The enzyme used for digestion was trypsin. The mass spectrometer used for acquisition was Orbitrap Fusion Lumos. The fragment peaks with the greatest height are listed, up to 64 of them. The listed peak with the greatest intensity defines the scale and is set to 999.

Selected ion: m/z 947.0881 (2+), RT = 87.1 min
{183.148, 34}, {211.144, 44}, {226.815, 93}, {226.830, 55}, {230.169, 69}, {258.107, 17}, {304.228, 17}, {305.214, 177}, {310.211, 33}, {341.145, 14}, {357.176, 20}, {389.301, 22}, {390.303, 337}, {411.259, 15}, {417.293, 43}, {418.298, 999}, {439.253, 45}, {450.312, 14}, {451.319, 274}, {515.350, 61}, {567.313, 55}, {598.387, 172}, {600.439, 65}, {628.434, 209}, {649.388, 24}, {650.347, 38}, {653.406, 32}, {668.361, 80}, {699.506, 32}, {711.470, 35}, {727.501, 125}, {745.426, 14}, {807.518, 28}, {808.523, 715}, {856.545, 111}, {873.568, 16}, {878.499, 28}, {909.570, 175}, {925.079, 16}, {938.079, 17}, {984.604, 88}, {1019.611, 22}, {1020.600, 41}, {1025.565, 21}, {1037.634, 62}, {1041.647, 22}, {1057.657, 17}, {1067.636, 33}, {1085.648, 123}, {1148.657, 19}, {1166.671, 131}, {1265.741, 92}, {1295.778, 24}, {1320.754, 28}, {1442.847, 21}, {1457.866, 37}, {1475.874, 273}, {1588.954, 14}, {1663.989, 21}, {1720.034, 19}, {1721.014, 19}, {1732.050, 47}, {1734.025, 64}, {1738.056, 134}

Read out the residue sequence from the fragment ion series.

Precursor: m/z 947.0881; charge: 2+; neutral mass: 1892.162 Da.

The y ladder begins at 19.018 (water plus a proton) and is read from the C-terminus:
y1 451.319: +432.301 = K(+304.21)
y2 598.387: +147.068 = F
y3 711.470: +113.083 = L/I
y4 808.523: +97.053 = P
y5 909.570: +101.047 = T
y6 1037.634: +128.064 = Q
y7 1166.671: +129.037 = E
y8 1265.741: +99.070 = V
y10 1475.874: +210.133 = possibly L/I + P (order not shown)
Gap from the last y ion to MH+: 417.29 = L/I with the terminal +304.21

Take a proton (1.007) as the start and read the b series from the N-terminus:
b1 418.298: +417.291 = L/I with the terminal +304.21
b2 515.350: +97.052 = P
b3 628.434: +113.084 = L/I
b4 727.501: +99.067 = V
b5 856.545: +129.044 = E
b6 984.604: +128.059 = Q
b7 1085.648: +101.044 = T
b9 1295.778: +210.130 = possibly L/I + P (order not shown)
b10 1442.847: +147.069 = F
Between the last b ion and the whole peptide (MH+ - H2O): 432.31 = K(+304.21)

The peptide [TMTpro]-LPIVEQTPLFK[TMTpro] is the match, with a theoretical mass of 1892.163 Da. These steps cannot tell L from I.

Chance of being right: 0.99
Annotated peaks: 183.148 [internal PI-CO]; 211.144 [internal PI]; 258.107 [internal EQ]; 305.214 [cleaved tag]; 310.211 [internal PIV]; 357.176 [internal VEQ]; 390.303 [a1]; 418.298 [b1]; 439.253 [internal PIVE]; 451.319 [y1]; 515.350 [b2]; 567.313 [internal PIVEQ]; 598.387 [y2]; 600.439 [a3]; 628.434 [b3]; 668.361 [internal PIVEQT]; 699.506 [a4]; 711.470 [y3]; 727.501 [b4]; 808.523 [y4]; 856.545 [b5]; 909.570 [y5]; 938.079 [parent-H2O^2]; 984.604 [b6]; 1019.611 [y6-H2O]; 1020.600 [y6-NH3]; 1037.634 [y6]; 1057.657 [a7]; 1067.636 [b7-H2O]; 1085.648 [b7]; 1148.657 [y7-H2O]; 1166.671 [y7]; 1265.741 [y8]; 1295.778 [b9]; 1442.847 [b10]; 1457.866 [y10-H2O]; 1475.874 [y10]